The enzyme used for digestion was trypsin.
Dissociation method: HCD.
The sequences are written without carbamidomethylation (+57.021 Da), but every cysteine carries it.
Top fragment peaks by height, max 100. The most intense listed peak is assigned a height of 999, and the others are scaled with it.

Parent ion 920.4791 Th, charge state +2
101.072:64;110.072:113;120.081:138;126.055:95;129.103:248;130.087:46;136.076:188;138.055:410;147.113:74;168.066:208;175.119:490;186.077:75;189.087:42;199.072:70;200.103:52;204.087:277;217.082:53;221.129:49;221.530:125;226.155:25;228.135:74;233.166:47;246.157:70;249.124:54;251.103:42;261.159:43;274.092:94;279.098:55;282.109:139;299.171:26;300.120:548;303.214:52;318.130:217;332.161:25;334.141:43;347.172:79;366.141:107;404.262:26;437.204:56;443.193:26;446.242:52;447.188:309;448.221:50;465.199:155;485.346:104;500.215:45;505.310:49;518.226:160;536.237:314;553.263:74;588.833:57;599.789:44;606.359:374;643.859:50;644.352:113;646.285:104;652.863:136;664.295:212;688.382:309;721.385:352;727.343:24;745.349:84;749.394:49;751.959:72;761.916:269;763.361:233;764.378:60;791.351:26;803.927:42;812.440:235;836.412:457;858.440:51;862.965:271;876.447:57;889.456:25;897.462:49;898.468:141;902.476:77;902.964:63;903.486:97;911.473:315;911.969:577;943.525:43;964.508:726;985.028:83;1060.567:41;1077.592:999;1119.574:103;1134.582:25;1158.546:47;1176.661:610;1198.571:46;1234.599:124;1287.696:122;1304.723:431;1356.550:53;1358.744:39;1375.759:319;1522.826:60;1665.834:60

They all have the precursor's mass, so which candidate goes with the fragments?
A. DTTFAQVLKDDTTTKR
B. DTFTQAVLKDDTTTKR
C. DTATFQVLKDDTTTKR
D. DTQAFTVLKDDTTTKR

Candidate A, DTTFAQVLKDDTTTKR. A count of matched b and y ions gives 29 for A, 23 for B, 23 for C and 20 for D.

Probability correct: 0.99
Peak labels: 175.119 -> y1, 303.214 -> y2, 404.262 -> y3, 505.310 -> y4, 606.359 -> y5, 721.385 -> y6, 836.412 -> y7, 964.508 -> y8, 1077.592 -> y9, 1176.661 -> y10, 588.833 -> y10^2, 1304.723 -> y11, 652.863 -> y11^2, 1375.759 -> y12, 688.382 -> y12^2, 1522.826 -> y13, 761.916 -> y13^2, 812.440 -> y14^2, 862.965 -> y15^2, 217.082 -> b2, 318.130 -> b3, 465.199 -> b4, 536.237 -> b5, 664.295 -> b6, 763.361 -> b7, 876.447 -> b8, 1119.574 -> b10, 1234.599 -> b11, 1665.834 -> b15, 1060.567 -> y9-17, 1287.696 -> y11-17, 643.859 -> y11-18^2, 644.352 -> y11-17^2, 803.927 -> y14-17^2, 199.072 -> b2-18, 300.120 -> b3-18, 447.188 -> b4-18, 518.226 -> b5-18, 646.285 -> b6-18, 745.349 -> b7-18, 858.440 -> b8-18, 189.087 -> a2, 437.204 -> a4, 911.473 -> precursor-18^2, 911.969 -> precursor-17^2, 200.103 -> int. AQ, 221.129 -> int. TF-28, 228.135 -> int. QV, 249.124 -> int. TF, 299.171 -> int. AQV, 347.172 -> int. FAQ, 446.242 -> int. FAQV, 448.221 -> int. TFAQ, 101.072 -> imm. Q, 120.081 -> imm. F